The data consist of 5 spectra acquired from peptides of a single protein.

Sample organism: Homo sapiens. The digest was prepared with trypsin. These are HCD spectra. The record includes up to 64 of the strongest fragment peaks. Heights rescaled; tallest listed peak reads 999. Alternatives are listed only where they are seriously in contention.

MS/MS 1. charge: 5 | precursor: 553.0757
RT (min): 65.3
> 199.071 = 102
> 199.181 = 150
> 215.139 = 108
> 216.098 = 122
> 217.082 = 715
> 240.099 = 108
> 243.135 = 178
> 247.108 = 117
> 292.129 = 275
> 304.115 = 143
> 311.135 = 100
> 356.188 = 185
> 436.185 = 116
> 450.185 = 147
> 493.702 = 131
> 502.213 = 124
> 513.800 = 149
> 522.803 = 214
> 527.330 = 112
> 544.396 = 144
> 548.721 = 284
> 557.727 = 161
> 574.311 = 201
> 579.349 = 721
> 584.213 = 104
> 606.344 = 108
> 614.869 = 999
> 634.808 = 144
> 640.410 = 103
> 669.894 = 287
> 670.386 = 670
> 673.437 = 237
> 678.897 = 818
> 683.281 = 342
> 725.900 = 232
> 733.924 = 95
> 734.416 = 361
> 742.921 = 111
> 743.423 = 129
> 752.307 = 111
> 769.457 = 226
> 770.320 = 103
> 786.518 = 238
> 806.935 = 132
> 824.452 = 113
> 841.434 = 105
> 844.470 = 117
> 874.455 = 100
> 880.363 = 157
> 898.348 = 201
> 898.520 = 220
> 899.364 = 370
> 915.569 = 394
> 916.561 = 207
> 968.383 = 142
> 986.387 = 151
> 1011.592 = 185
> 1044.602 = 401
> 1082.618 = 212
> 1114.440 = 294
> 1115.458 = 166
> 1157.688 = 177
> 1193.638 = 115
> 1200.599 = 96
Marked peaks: y4 = 544.396, y5 = 673.437, y6 = 786.518, y7 = 915.569, y8 = 1044.602, y8++ = 522.803, y9 = 1157.688, y9++ = 579.349, y10++ = 614.869, y11++ = 678.897, y12++ = 742.921, y13++ = 824.452, b2 = 217.082, b3 = 304.115, b8 = 899.364, b8++ = 450.185, b9 = 986.387, b9++ = 493.702, b10 = 1114.440, b10++ = 557.727, y7-NH3 = 898.520, y8-H2O++ = 513.800, y10-NH3++ = 606.344, y11-H2O++ = 669.894, y11-NH3++ = 670.386, y12-H2O++ = 733.924, y12-NH3++ = 734.416, b2-H2O = 199.071, b9-H2O = 968.383, b10-H2O++ = 548.721, int(LE-CO) = 215.139, int(SQ) = 216.098, int(LE) = 243.135, int(QY) = 292.129, int(ERLK) = 527.330, int(PDHM(+15.99)VS) = 683.281, y12++ iso1 = 743.423
Rank 1: SESPDHM(+15.99)VSQYQQALEEIERLKK
ID confidence: near certain, 99%

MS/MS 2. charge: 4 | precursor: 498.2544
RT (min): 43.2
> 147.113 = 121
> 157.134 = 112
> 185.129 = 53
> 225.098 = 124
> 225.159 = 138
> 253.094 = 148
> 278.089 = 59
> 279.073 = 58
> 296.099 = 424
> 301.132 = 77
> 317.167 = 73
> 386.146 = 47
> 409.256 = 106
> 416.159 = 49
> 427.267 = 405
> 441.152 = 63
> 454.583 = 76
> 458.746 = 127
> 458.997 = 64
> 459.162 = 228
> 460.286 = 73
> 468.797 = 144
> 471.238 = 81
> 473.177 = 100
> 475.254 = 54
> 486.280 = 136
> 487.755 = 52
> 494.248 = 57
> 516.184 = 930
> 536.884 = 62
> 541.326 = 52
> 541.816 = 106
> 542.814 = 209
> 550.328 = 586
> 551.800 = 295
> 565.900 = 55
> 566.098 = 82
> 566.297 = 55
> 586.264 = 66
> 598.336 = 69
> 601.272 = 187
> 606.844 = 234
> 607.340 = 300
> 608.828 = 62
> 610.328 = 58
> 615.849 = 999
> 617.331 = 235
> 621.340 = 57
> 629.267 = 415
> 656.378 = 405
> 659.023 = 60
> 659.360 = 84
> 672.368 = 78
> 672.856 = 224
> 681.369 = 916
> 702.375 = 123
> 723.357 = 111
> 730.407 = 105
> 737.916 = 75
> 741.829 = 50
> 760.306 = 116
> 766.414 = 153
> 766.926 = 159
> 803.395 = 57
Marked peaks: y1 = 147.113, y7++ = 468.797, y8++ = 550.328, y9++ = 615.849, y10++ = 681.369, y10+++ = 454.583, y11++ = 737.916, y12++ = 766.414, y14++++ = 458.746, b2 = 296.099, b3 = 459.162, b4 = 516.184, b5 = 629.267, b6 = 760.306, y7-NH3++ = 460.286, y8-NH3++ = 541.816, y9-NH3++ = 607.340, y10-NH3++ = 672.856, b2-H2O = 278.089, b3-H2O = 441.152, a5 = 601.272, int(HY) = 301.132, int(HYGI) = 471.238, y14++++ iso1 = 458.997
Rank 1: (+43.01)-DHYGIMMYHRNRLIK
ID confidence: near certain, 99%

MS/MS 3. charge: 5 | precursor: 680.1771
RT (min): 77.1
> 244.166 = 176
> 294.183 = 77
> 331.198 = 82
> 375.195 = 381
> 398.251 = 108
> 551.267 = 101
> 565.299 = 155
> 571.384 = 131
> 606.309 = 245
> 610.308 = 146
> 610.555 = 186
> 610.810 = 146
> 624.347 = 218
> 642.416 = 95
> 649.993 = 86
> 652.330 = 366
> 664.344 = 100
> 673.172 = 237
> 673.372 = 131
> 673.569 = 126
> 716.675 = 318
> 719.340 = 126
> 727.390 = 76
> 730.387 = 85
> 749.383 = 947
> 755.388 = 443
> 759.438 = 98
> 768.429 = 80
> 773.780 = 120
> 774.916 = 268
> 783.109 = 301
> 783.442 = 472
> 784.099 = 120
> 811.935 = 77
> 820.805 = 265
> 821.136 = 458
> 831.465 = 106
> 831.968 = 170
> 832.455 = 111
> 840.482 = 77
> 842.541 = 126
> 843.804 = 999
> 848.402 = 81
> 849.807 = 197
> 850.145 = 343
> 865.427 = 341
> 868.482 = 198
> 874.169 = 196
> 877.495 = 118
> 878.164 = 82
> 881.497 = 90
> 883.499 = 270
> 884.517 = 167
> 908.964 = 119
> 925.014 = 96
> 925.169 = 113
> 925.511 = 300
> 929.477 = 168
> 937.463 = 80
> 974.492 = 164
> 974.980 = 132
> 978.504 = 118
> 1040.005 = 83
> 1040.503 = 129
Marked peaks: y2 = 244.166, y3 = 331.198, y5 = 565.299, y6 = 652.330, y7 = 749.383, y7++ = 375.195, y9 = 937.463, y15++ = 811.935, y17++ = 925.014, y23+++ = 843.804, y24+++ = 881.497, y25+++ = 925.169, b3 = 398.251, b5 = 624.347, b6 = 755.388, b7 = 868.482, b13++ = 774.916, b14++ = 831.465, b19+++ = 759.438, b20+++ = 783.109, b21+++ = 820.805, b22+++ = 849.807, b23+++ = 883.499, a6 = 727.390, a7 = 840.482, b20+++ iso1 = 783.442, b21+++ iso1 = 821.136, b14++ iso1 = 831.968, b22+++ iso1 = 850.145, y25+++ iso1 = 925.511
Rank 1: IRQPEMIPRINAELLFRPTALSTPSFSSPK
ID confidence: near certain, 99%

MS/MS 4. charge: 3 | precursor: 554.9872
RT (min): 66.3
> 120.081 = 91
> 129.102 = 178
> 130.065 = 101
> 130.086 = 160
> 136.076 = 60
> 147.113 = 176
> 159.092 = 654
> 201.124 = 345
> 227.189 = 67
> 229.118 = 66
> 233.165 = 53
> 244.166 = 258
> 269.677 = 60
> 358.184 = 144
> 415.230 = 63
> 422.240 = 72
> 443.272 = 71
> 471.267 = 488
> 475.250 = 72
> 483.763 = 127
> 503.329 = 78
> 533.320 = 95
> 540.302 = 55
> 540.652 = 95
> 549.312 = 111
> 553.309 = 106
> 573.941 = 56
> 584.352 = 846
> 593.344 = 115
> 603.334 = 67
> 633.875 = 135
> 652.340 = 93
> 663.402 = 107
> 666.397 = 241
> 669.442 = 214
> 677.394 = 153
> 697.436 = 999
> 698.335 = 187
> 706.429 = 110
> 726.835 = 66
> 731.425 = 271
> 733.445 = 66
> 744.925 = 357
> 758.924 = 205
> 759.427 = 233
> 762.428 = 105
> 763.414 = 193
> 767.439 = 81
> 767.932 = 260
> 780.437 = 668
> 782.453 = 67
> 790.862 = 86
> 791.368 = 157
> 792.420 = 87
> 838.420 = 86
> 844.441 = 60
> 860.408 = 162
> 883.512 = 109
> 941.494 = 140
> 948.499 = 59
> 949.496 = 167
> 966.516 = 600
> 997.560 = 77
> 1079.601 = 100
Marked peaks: y1 = 147.113, y4 = 553.309, y5 = 666.397, y6 = 780.437, y7 = 966.516, y7++ = 483.763, y8 = 1079.601, y8++ = 540.302, b3 = 358.184, b4 = 471.267, b5 = 584.352, b6 = 697.436, b7 = 883.512, b8 = 997.560, b10++ = 633.875, b11++ = 677.394, b12++ = 758.924, y1-H2O = 129.102, y1-NH3 = 130.086, y6-H2O = 762.428, y6-NH3 = 763.414, y7-H2O = 948.499, y7-NH3 = 949.496, y7-NH3++ = 475.250, a4 = 443.272, a6 = 669.442, prec-NH3+++ = 549.312, immonium Y = 136.076, immonium W = 159.092, b12++ iso1 = 759.427
Rank 1: (+43.01)-GTRIIIWNLRSYK
ID confidence: near certain, 99%

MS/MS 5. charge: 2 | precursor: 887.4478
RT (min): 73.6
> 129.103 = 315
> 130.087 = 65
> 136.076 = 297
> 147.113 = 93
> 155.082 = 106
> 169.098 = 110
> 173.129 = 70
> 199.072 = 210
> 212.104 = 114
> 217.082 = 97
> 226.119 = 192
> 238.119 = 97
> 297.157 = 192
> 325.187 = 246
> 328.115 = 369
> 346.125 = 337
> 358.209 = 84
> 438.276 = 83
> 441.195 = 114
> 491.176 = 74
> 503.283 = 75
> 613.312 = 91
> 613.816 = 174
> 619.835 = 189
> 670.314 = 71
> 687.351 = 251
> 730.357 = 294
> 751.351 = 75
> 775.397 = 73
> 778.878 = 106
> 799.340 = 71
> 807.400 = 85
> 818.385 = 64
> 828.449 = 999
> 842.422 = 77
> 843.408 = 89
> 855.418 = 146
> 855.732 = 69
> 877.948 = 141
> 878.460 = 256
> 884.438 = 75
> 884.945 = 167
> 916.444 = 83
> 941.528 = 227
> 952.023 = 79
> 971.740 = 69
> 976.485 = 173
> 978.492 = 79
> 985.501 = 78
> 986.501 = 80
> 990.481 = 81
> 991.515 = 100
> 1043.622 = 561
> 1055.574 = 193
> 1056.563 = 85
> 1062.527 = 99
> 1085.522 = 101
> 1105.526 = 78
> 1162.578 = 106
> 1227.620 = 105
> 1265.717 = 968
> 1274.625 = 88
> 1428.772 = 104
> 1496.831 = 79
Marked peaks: y1 = 147.113, y4 = 503.283, y7 = 828.449, y8 = 941.528, y9 = 1055.574, y11 = 1265.717, y12 = 1428.772, b2 = 217.082, b3 = 346.125, y1-H2O = 129.103, y1-NH3 = 130.087, b2-H2O = 199.072, b3-H2O = 328.115, b4-H2O = 491.176, int(PLN) = 325.187, int(PVED) = 441.195, immonium Y = 136.076
Rank 1: N(+0.98)TEYPLNLPVEDIQK
ID confidence: near certain, 99%

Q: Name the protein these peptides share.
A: MORC family CW-type zinc finger protein 3 (MORC3, Q14149).

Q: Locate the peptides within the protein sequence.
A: GTRIIIWNLRSYK (193-205), DHYGIMMYHRNRLIK (311-325), NTEYPLNLPVEDIQK (390-404), IRQPEMIPRINAELLFRPTALSTPSFSSPK (476-505), SESPDHMVSQYQQALEEIERLKK (763-785).

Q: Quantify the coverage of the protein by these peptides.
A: Sequence coverage is 10% (96 of 939 residues).